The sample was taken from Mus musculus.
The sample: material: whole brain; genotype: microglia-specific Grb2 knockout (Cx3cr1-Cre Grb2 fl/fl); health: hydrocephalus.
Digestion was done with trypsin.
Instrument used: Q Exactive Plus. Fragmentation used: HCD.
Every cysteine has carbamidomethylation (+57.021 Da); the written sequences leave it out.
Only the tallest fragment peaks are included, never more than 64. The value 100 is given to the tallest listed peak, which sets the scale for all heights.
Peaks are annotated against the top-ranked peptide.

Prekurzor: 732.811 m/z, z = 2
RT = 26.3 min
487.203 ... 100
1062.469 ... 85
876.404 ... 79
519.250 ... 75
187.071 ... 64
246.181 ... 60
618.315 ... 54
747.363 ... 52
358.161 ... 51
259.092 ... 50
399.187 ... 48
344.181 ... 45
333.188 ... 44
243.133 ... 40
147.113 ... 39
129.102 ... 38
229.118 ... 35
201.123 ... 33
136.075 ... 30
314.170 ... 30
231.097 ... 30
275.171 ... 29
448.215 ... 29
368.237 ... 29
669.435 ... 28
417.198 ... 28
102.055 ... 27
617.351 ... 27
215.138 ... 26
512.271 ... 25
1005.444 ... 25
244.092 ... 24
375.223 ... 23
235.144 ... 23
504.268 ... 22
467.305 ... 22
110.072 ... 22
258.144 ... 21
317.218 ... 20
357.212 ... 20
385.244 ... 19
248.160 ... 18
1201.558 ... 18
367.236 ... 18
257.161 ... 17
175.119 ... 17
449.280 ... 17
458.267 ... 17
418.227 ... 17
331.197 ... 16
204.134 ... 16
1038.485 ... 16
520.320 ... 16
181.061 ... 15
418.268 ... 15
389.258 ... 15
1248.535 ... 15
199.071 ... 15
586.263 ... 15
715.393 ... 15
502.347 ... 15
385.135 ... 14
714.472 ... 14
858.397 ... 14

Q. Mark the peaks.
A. a1 102.06; y1 175.12; b2-18 199.07; int. GEG 244.09; y3 333.19; int. EEV 358.16; b4-18 385.14; y4 448.22; int. EEEV 487.20; y5 519.25; y6 618.32; y7 747.36; y8-18 858.40; y8 876.40; y9 1005.44; y10 1062.47; y12 1248.54

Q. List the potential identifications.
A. ESGEGEEEVADSAR
Chance of being right: 99%

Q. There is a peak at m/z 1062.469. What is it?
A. For m/z 1062.469, the assignment is y10: the last 10 residues (GEEEVADSAR), charge 1+.

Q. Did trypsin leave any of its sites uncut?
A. No missed sites.

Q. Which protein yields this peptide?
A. Leucine-rich repeat-containing protein 47 (Lrrc47, Q505F5), residues 292 to 305.